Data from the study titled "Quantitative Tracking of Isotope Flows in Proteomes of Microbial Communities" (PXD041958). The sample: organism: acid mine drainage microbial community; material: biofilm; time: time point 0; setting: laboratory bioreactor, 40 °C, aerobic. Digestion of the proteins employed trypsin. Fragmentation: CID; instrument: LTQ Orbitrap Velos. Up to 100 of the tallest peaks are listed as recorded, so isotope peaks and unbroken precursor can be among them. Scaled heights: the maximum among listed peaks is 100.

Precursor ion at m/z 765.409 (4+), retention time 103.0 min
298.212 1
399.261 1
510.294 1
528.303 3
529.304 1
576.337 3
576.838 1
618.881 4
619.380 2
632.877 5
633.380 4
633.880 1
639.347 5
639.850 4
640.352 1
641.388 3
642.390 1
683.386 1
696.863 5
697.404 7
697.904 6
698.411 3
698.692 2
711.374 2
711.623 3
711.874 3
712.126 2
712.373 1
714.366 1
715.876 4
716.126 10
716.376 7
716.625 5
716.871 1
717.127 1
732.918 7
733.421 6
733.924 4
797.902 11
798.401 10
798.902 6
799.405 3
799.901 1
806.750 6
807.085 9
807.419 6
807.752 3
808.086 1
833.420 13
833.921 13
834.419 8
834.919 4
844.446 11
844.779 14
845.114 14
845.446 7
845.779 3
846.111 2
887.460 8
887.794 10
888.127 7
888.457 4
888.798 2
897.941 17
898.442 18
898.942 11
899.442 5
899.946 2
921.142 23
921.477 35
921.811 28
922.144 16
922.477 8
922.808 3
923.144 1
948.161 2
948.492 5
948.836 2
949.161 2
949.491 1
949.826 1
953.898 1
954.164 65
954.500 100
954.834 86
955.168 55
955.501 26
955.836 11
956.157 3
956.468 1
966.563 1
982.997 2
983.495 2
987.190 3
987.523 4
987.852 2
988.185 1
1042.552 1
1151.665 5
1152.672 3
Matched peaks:
mz,ion
639.347,y12++
696.863,y13++
797.902,y15++
833.420,y16++
897.941,y17++
982.997,y19++
806.750,y23+++
844.446,y24+++
887.460,y25+++
921.142,y26+++
954.164,y27+++
715.876,y27++++
987.190,y28+++
298.212,b3+
399.261,b4+
528.303,b5+
641.388,b6+
1151.665,b11+
576.337,b11++
632.877,b12++
697.404,b13++
732.918,b14++
510.294,b5-H2O+
529.304,b5+ iso1
576.838,b11++ iso1
633.380,b12++ iso1
633.880,b12++ iso2
639.850,y12++ iso1
640.352,y12++ iso2
642.390,b6+ iso1
697.904,b13++ iso1
698.411,b13++ iso2
716.126,y27++++ iso1
716.376,y27++++ iso2
716.625,y27++++ iso3
733.421,b14++ iso1
733.924,b14++ iso2
798.401,y15++ iso1
798.902,y15++ iso2
799.405,y15++ iso3
807.085,y23+++ iso1
807.419,y23+++ iso2
807.752,y23+++ iso3
833.921,y16++ iso1
834.419,y16++ iso2
834.919,y16++ iso3
844.779,y24+++ iso1
845.114,y24+++ iso2
845.446,y24+++ iso3
887.794,y25+++ iso1
888.127,y25+++ iso2
888.457,y25+++ iso3
898.442,y17++ iso1
898.942,y17++ iso2
899.442,y17++ iso3
921.477,y26+++ iso1
921.811,y26+++ iso2
922.144,y26+++ iso3
954.500,y27+++ iso1
954.834,y27+++ iso2
955.168,y27+++ iso3
983.495,y19++ iso1
987.523,y28+++ iso1
987.852,y28+++ iso2
988.185,y28+++ iso3
1152.672,b11+ iso1
Top hit: VVVTEIDPIKGLEAAMDGYAVMPIKEAAK
Conf.: confident, 99%
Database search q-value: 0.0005